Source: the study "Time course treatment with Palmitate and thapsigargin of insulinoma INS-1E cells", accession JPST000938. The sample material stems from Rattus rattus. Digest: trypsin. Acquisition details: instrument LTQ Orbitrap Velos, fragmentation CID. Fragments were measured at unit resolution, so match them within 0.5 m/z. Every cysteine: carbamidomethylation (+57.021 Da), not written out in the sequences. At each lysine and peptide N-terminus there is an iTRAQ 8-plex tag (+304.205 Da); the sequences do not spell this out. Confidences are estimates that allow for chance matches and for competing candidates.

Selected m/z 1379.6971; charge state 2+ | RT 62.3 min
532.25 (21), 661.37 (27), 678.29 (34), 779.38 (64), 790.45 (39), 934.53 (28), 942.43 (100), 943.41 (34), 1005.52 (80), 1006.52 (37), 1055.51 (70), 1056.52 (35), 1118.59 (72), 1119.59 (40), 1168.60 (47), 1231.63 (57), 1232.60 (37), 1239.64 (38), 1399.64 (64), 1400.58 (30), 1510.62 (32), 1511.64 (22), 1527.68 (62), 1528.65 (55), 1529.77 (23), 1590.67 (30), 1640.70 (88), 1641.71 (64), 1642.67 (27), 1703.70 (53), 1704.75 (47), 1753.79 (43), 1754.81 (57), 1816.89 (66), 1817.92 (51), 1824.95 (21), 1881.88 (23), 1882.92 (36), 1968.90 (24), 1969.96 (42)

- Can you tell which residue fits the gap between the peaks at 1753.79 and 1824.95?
  It works out to 71.16, which fits alanine (A) (residue mass 71.04).

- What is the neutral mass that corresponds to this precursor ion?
  By the relation M = (m/z − 1.00728) × 2, M is 2757.380 Da.

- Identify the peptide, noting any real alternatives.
  LNEESGALLQCALLYTSCAGQR (prob. 99%)

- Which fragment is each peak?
  b2	532.25
b3	661.37
y6	678.29
y7	779.38
b4	790.45
b6	934.53
y8	942.43
y8 iso1	943.41
b7	1005.52
b7 iso1	1006.52
y9	1055.51
y9 iso1	1056.52
b8	1118.59
b8 iso1	1119.59
y10	1168.60
b9	1231.63
b9 iso1	1232.60
y11	1239.64
y12	1399.64
y12 iso1	1400.58
y13	1527.68
y13 iso1	1528.65
b12	1590.67
y14	1640.70
y14 iso1	1641.71
y15	1753.79
y15 iso1	1754.81
b14	1816.89
b14 iso1	1817.92
y16	1824.95
y17	1881.88
y18	1968.90

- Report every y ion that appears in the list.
  y6, y7, y8, y9, y10, y11, y12, y13, y14, y15, y16, y17 and y18.